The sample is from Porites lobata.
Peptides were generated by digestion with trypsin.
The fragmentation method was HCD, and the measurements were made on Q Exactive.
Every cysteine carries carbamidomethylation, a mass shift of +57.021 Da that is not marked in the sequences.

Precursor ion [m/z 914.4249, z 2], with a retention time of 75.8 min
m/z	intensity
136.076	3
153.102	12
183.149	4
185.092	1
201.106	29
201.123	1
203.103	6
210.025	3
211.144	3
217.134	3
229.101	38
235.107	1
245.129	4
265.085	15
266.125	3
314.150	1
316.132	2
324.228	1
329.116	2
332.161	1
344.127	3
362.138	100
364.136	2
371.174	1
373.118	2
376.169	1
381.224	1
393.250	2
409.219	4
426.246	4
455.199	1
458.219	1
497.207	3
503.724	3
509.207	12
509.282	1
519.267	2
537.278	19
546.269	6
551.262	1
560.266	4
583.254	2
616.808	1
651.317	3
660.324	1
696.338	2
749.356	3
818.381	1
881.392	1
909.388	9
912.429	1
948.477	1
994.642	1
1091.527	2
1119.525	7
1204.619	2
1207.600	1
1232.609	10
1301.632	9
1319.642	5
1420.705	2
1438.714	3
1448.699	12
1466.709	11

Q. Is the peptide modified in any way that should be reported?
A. No modifications to list.

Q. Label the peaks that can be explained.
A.
y2+ +MD	265.085
y3+ +P	362.138
y4+ +F	509.207
b4+	409.219
b5+ +Q	537.278
b7+ +PD	749.356
b8+ +C	909.388
b8++	455.199
b9++ +P	503.724
b10+ +L	1119.525
b10++	560.266
b11+ +L	1232.609
b11++	616.808
b12+ +S	1319.642
b12++	660.324
b13+ +F	1466.709
y3-H2O+	344.127
b5-H2O+	519.267
b10-H2O++	551.262
b12-H2O+	1301.632
b12-H2O++	651.317
b13-H2O+	1448.699
a4+	381.224
a5+	509.282
a8+	881.392
a10+	1091.527
a11+	1204.619
a13+	1438.714
internal PL-CO	183.149
internal PM-CO	201.106
internal SI	201.123
internal PL	211.144
internal FP-CO	217.134
internal PM	229.101
internal SF	235.107
internal FP	245.129
internal HQ	266.125
internal SFP-H2O	314.150
internal PLL	324.228
internal SFP	332.161
internal CPL	371.174
internal PDC	373.118
internal FPM	376.169
internal PDCPL	583.254
internal PDCPLL	696.338

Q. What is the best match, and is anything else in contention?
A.
#1 ASIHQPDCPLLSFPMD (very high)

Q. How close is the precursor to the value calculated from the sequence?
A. That is an error of +1.2 ppm, since the calculated m/z is 914.4238.

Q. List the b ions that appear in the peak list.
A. b4, b5, b7, b8, b9, b10, b11, b12 and b13.

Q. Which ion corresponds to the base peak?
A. m/z 362.138: y3+, the last 3 residues (PMD), charge 1+.